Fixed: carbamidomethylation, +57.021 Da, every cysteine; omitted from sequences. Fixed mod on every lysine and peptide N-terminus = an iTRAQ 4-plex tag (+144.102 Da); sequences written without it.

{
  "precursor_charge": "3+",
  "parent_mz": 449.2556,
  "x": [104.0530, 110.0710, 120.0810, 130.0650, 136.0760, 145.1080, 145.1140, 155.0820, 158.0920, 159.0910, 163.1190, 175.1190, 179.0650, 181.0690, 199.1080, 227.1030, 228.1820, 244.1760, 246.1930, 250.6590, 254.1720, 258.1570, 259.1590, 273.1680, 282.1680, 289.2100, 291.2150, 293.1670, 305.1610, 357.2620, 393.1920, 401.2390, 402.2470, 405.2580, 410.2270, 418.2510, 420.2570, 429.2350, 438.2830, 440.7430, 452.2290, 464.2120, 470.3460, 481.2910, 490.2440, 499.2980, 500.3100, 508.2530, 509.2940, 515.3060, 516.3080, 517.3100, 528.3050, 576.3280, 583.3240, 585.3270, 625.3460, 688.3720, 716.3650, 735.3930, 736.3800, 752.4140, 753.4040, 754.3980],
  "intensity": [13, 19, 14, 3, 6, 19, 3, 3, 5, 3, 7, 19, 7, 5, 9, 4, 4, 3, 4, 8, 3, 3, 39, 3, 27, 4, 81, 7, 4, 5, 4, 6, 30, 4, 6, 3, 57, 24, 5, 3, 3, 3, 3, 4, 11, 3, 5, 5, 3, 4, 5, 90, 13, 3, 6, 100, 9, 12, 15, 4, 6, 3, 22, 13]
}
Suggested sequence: HFVGMLPEK (secure)
Calculated monoisotopic mass: 1344.7468 Da; Precursor mass error: -1.3 ppm; Explained intensity: 72%; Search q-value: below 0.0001; Protein match: Destrin (Dstn, Q9R0P5); Taxon: Mus musculus; Residues whose order the peaks leave open: none
Marked peaks:
ion	m/z
y1 +K	291.2150
y2 +E	420.2570
y3 +P	517.3100
y3(2+)	259.1590
b1 +H	282.1680
b2 +F	429.2350
b3 +V	528.3050
b4 +G	585.3270
b4(2+)	293.1670
b5 +M	716.3650
y2-H2O	402.2470
y3-H2O	499.2980
a1	254.1720
a2	401.2390
a3	500.3100
a5	688.3720
internal PE-CO	199.1080
internal PE	227.1030
M immonium	104.0530
H immonium	110.0710
F immonium	120.0810
tag ion	145.1080

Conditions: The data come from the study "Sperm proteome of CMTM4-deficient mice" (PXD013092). Species sampled: Mus musculus. Sample details: material: sperm; itraq mix: Cmtm4 knockout and wild type. The peptides come from proteins digested with trypsin. Analysis was carried out on Q Exactive.